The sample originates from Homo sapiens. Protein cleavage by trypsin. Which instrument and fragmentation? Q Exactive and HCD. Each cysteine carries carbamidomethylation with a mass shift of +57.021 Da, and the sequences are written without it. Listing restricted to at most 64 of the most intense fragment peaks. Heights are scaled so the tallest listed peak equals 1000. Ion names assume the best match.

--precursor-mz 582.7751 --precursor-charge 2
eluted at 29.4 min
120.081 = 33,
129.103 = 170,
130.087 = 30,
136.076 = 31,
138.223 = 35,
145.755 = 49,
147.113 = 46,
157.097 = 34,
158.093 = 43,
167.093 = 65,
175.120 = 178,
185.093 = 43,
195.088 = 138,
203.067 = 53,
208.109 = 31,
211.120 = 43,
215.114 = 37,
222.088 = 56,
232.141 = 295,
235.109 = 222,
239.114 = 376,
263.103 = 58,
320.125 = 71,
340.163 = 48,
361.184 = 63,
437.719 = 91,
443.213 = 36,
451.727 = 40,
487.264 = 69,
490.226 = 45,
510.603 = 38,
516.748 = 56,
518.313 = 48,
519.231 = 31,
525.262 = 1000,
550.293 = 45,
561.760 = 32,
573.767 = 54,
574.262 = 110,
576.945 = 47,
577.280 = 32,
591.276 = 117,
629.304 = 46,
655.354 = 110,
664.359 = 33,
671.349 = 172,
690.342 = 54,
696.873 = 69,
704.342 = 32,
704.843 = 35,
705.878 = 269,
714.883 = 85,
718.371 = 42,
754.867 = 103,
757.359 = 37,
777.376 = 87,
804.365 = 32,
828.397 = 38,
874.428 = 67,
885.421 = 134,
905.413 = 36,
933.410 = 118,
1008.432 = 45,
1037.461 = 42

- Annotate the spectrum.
  y9²⁺ (525.26), y2 (232.14), a2 (235.11), y1 (175.12), y8-NH3 (885.42), b8 (933.41), p-NH3²⁺ (574.26), b3 (320.13), y3 (361.18), b2 (263.10), y9-NH3²⁺ (516.75), p-H2O²⁺ (573.77), y5-NH3 (629.30), y4 (490.23), y1-NH3 (158.09), y8²⁺ (451.73), y7-NH3 (828.40), y6-NH3 (757.36), y2-NH3 (215.11), y8-NH3²⁺ (443.21), a8 (905.41), immonium F (120.08), b7 (804.37)

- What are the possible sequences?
  DFGAQREEGR
Chance of being right: 0.99
Other candidates: n/a

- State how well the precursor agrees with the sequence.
  The mass error is +3.2 ppm, as the calculated m/z is 582.7733.

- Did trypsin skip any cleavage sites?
  After R6; 1 in total.

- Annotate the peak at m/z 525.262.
  Identity of m/z 525.262: y9²⁺ - the last 9 residues (FGAQREEGR), charge 2+.

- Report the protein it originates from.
  28S rRNA (cytosine(4447)-C(5))-methyltransferase (NOP2, P46087), residues 252 to 261.